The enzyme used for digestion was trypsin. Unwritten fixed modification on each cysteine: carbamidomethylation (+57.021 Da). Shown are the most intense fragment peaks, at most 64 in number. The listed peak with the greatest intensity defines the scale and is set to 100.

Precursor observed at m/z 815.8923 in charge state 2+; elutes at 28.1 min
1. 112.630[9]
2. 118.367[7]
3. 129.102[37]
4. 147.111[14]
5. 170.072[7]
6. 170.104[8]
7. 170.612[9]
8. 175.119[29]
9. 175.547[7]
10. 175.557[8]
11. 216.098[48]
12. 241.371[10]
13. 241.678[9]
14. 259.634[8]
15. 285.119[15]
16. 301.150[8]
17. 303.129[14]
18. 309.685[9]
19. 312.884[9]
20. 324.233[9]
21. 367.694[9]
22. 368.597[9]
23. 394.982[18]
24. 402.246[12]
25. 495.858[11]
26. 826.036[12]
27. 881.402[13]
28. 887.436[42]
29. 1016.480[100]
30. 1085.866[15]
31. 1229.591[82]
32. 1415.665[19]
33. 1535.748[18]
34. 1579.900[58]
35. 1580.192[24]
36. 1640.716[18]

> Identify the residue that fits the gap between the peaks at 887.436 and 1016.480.
Measured gap 129.044 versus residue mass 129.043: a match to glutamate (E).

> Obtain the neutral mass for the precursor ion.
1629.770 Da, from (m/z − 1.00728) × 2.

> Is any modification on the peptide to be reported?
None.

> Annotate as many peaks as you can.
175.119  y1 +R
402.246  y3 +LN
887.436  y7
1016.480  y8 +E
1229.591  y10 +NV
1415.665  y12 +SV
216.098  b2 +SQ
303.129  b3 +S
285.119  b3-H2O
301.150  internal SVN

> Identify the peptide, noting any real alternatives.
{"SQSVNVENNQELNR": 0.99}

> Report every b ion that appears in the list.
b2 and b3.

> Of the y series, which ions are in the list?
y1, y3, y7, y8, y10 and y12.